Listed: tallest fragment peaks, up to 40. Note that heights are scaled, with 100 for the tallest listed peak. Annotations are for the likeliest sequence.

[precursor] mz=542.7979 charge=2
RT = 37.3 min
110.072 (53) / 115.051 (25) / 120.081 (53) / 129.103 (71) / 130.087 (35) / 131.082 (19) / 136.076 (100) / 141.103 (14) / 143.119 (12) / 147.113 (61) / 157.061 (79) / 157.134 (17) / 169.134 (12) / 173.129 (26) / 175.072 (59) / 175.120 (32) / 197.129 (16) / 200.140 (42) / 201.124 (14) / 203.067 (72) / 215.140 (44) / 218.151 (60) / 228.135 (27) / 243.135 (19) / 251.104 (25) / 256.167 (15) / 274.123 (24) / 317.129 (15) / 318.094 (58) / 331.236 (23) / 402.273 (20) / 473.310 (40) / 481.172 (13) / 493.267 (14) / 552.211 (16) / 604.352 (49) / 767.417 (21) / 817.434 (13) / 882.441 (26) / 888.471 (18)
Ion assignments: 147.11: y1, 218.15: y2, 817.43: y7, 888.47: y8, 493.27: y9²⁺, 197.13: b2, 129.10: y1-H2O, 130.09: y1-NH3, 200.14: y2-H2O, 201.12: y2-NH3, 169.13: a2
Rank 1: VPADLLEEAK 99%
PTMs: none
Chemical formula: C48H81N11O17
Calculated monoisotopic mass: 1083.5812 Da
Mass error: +0.1 ppm
Explained intensity: 26%
Cleavages seen: 5 of 9
Looks chimeric with: SDDYMAALAK (2+), giving 203.07: b2, 318.09: b3, 331.24: y3, 402.27: y4, 473.31: y5, 604.35: y6, 767.42: y7, 882.44: y8

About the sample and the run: Cleavage enzyme: trypsin. Fragmentation | HCD.